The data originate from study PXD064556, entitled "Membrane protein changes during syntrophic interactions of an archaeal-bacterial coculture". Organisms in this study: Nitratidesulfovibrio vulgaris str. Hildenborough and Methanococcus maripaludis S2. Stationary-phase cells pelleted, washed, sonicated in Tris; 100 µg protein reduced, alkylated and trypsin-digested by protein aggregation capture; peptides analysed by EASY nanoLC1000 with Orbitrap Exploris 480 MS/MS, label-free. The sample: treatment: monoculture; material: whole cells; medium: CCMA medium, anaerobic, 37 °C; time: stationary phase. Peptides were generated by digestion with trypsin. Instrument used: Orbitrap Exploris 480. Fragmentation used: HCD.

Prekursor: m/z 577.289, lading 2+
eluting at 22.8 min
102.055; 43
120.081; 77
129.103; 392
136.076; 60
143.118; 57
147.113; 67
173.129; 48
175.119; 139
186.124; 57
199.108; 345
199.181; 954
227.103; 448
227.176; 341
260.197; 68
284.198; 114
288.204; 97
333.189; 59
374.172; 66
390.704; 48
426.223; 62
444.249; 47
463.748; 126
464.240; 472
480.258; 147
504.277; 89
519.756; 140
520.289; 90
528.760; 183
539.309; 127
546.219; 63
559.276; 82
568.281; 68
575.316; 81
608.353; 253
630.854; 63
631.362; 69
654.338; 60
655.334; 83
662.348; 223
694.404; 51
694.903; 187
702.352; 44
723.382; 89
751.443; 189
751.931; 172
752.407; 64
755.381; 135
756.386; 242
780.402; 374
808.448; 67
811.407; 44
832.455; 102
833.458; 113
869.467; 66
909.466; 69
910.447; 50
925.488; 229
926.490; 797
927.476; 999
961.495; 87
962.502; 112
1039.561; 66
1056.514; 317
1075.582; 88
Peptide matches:
- PEFGDKFASR [99%]
Modifications: none | Calculated mass: 1152.5564 Da | Intensity explained: 41% | Bond coverage: 8 of 9 | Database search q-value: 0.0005 | Source protein: DNA-directed RNA polymerase subunit beta (rpoB1, Q6LXI9) | Position in protein: 358-367 | Specificity: one end was not made by the enzyme | Order not shown by the fragments: A8-S9
Fragment matches:
- 175.119: y1
- 333.189: y3
- 480.258: y4
- 608.353: y5
- 723.382: y6
- 780.402: y7
- 390.704: y7^2+
- 927.476: y8
- 464.240: y8^2+
- 1056.514: y9
- 528.760: y9^2+
- 227.103: b2
- 374.172: b3
- 546.219: b5
- 909.466: y8-H2O
- 910.447: y8-NH3
- 519.756: y9-H2O^2+
- 199.108: a2
- 568.281: p-H2O^2+
- 102.055: imm(E)
- 120.081: imm(F)